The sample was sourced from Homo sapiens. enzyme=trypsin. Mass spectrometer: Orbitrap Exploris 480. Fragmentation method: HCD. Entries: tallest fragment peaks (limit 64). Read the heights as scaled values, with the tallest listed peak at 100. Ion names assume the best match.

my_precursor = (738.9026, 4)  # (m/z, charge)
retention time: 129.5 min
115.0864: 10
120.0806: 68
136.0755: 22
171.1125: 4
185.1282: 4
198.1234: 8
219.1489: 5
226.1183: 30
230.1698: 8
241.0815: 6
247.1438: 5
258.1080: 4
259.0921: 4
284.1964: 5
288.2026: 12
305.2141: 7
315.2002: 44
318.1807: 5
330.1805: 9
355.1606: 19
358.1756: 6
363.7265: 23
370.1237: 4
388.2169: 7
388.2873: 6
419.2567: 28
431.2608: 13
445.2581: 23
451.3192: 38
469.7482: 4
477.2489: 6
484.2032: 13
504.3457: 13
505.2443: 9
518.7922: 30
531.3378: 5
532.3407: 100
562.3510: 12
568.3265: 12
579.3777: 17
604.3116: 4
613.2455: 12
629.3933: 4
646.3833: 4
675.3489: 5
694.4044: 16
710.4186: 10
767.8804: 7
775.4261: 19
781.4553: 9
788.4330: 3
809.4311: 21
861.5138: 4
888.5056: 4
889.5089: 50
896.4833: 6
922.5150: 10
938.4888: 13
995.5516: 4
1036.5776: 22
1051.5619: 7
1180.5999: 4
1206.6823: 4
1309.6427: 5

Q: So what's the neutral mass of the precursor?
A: 2951.581 Da, where the mass equals 4 times (m/z − 1.00728).

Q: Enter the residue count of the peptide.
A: A total of 20 residues.

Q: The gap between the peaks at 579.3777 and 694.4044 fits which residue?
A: Measured gap 115.0267 versus residue mass 115.0269: a match to aspartate (D).

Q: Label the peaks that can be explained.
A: Imm-F (120.0806), Imm-Y (136.0755), internal-VA (171.1125), internal-AL (185.1282), internal-PQ-CO (198.1234), internal-FV-CO (219.1489), internal-PQ (226.1183), internal-EE-H2O (241.0815), internal-FV (247.1438), internal-QE (258.1080), internal-EE (259.0921), internal-VAL (284.1964), intact tag (305.2141), internal-FVA (318.1807), internal-PQE (355.1606), internal-PPY (358.1756), b1 (419.2567), y1 (451.3192), internal-PQEE (484.2032), a2 (504.3457), internal-PPYF (505.2443), b2 (532.3407), y2-NH3 (562.3510), y2 (579.3777), internal-PPYFV (604.3116), internal-PQEEE (613.2455), b3 (629.3933), internal-PPYFVA (675.3489), y3 (694.4044), y10^2 (767.8804), y4 (809.4311), a5 (861.5138), b5 (889.5089), y5 (922.5150), b6 (1036.5776), y6 (1051.5619), y7 (1180.5999), b8 (1206.6823), y8 (1309.6427)

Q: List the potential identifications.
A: [TMTpro]-NIPPYFVALVPQEEELDDQK[TMTpro]
P(correct): 99%
Probable co-eluting peptide: [TMTpro]-NINEYLAVVDAPPLDLR (3+, m/z 739.41): y2 (288.2026), b3 (646.3833), y6 (710.4186), b4 (775.4261), y7 (781.4553), y8 (896.4833), b5 (938.4888), y9 (995.5516)